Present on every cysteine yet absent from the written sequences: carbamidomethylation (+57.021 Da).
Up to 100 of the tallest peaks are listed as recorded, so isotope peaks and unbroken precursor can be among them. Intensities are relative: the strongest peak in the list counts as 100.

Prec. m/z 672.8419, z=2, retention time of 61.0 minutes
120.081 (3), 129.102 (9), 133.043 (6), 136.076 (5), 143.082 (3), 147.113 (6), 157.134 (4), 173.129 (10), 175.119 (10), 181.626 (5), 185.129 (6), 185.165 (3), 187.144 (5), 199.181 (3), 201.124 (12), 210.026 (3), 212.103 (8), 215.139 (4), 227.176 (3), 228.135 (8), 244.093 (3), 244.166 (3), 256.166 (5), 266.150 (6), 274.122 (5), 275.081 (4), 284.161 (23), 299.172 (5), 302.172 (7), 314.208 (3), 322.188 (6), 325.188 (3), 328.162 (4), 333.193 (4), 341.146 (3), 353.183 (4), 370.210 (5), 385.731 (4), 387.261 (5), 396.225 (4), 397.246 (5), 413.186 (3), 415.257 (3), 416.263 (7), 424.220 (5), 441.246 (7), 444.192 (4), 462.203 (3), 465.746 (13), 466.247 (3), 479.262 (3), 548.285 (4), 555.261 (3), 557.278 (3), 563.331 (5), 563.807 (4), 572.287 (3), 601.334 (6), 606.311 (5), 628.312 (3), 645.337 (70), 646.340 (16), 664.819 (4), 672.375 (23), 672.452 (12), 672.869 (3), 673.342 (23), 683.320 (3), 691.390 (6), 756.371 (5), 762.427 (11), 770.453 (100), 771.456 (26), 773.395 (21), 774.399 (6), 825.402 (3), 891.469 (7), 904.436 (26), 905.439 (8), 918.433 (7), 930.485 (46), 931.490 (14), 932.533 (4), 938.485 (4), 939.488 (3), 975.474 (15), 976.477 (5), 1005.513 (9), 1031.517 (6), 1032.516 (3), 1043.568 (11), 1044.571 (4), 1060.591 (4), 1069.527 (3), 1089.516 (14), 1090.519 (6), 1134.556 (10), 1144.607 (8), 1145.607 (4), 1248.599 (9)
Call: AALNAMQPPEFR (confident)
Formula: C59H93N17O17S; Calculated monoisotopic mass: 1343.6656 Da; Share of listed intensity explained: 30%; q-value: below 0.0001; Observed mass: 1343.669 Da; Residues the ladder does not order: P9-E10
Fragment assignments: 120.081 Imm-F, 143.082 b2, 175.119 y1, 256.166 b3, 299.172 internal-ALN, 322.188 y2, 353.183 b4-NH3, 370.210 b4, 424.220 b5-NH3, 441.246 b5, 548.285 y4, 555.261 b6-NH3, 572.287 b6, 628.312 y5-NH3, 645.337 y5, 646.340 y5 13C, 683.320 b7-NH3, 756.371 y6-NH3, 773.395 y6, 774.399 y6 13C, 904.436 y7, 905.439 y7 13C, 975.474 y8, 976.477 y8 13C, 1089.516 y9, 1090.519 y9 13C
Probably co-isolated: LSTLCPSAVLQR/2 at m/z 672.87, with 201.124 b2, 302.172 b3, 415.257 b4, 416.263 y3, 770.453 y7, 930.485 y8, 1043.568 y9

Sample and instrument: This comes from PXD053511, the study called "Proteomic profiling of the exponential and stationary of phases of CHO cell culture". The sample material stems from Cricetulus griseus. Recorded for this sample: strain: CHO-K1GS (non-antibody producing); material: cell pellet; medium: CD FortiCHO with 4 mM L-glutamine; treatment: cycloheximide before harvest; dose: 100 µg/ml for 5 min; time: 96 h (exponential phase). The protease here was trypsin. For these measurements the instrument was Orbitrap Eclipse and fragmentation was done by HCD.